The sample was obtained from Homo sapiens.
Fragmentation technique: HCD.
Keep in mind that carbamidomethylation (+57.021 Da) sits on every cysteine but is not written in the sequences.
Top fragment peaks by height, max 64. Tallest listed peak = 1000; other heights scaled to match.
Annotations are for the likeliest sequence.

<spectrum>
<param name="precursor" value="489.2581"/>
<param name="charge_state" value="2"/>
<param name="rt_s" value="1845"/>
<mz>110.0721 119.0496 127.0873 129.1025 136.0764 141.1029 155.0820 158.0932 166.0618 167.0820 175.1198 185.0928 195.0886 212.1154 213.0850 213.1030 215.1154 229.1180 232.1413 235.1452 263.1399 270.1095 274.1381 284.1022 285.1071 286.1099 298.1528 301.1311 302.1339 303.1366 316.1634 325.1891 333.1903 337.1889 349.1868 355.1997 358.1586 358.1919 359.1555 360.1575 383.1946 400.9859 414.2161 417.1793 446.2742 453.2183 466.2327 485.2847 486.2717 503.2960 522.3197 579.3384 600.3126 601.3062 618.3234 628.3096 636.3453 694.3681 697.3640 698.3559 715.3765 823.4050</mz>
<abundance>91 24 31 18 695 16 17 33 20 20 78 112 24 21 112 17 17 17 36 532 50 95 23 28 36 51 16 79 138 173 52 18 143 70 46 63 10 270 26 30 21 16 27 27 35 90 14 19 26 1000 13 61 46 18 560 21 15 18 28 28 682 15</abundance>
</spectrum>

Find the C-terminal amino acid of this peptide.
Arginine (R)

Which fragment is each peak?
175.1198 → y1 +R
232.1413 → y2 +G
333.1903 → y3 +T
446.2742 → y4 +L
503.2960 → y5 +G
618.3234 → y6 +D
715.3765 → y7 +P
358.1919 → y7++
263.1399 → b2 +VY
158.0932 → y1-NH3
215.1154 → y2-NH3
316.1634 → y3-NH3
485.2847 → y5-H2O
486.2717 → y5-NH3
600.3126 → y6-H2O
697.3640 → y7-H2O
698.3559 → y7-NH3
349.1868 → y7-H2O++
235.1452 → a2
270.1095 → int. PDG
383.1946 → int. PDGL
136.0764 → imm(Y)

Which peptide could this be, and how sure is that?
VYPDGLTGR 99%

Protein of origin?
TBC1 domain family member 25 (TBC1D25, Q3MII6), residues 244 to 252.

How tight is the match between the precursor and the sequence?
Calculated m/z 489.2562 implies an error of +3.9 ppm.

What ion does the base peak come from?
Peak m/z 503.2960 -> y5: the last 5 residues (GLTGR), charge 1+.

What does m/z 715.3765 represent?
At m/z 715.3765 the ion is y7, which denotes the last 7 residues (PDGLTGR), charge 1+.